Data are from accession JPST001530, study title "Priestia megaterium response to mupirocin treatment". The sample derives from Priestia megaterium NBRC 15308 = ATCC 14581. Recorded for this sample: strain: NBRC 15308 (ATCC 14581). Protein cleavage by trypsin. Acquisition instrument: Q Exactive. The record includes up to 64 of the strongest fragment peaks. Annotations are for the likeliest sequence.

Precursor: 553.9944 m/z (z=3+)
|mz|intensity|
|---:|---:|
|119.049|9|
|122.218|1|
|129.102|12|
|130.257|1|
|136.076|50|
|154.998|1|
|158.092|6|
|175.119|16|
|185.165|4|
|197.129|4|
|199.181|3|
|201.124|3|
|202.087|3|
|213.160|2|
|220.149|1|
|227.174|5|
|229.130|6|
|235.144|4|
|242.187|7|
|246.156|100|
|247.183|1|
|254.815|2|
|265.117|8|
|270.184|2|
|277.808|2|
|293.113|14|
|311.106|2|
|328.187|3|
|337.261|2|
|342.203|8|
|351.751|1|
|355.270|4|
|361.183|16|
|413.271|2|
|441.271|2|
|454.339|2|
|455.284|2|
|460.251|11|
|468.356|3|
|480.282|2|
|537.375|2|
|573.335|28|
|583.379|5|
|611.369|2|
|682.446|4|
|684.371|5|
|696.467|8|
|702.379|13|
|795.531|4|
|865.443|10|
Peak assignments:
  175.119 y1+
  246.156 y2+
  361.183 y3+
  460.251 y4+
  573.335 y5+
  702.379 y6+
  865.443 y7+
  242.187 b2+
  355.270 b3+
  468.356 b4+
  583.379 b5+
  696.467 b6+
  795.531 b7+
  158.092 y1-NH3+
  229.130 y2-NH3+
  684.371 y6-H2O+
  337.261 b3-H2O+
  185.165 int. IV-CO
  199.181 int. LI-CO
  213.160 int. IV
  227.174 int. LI
  265.117 int. YE-CO
  293.113 int. YE
  328.187 int. DIV
  342.203 int. LID
  441.271 int. IDIV
  455.284 int. LIDI
  136.076 imm. Y
Interpretation: LKLIDIVYELVDAR, secure
Molecular formula: C77H130N18O22; Theoretical neutral mass: 1658.9607 Da; Intensity explained: 85%; Bonds covered: 12 of 13; Protein match: Ribosome biogenesis GTPase A (ylqF, A0A0B6AJE8); Location: 21-34; Measured neutral mass: 1658.961 Da; Order taken from the database: L1-K2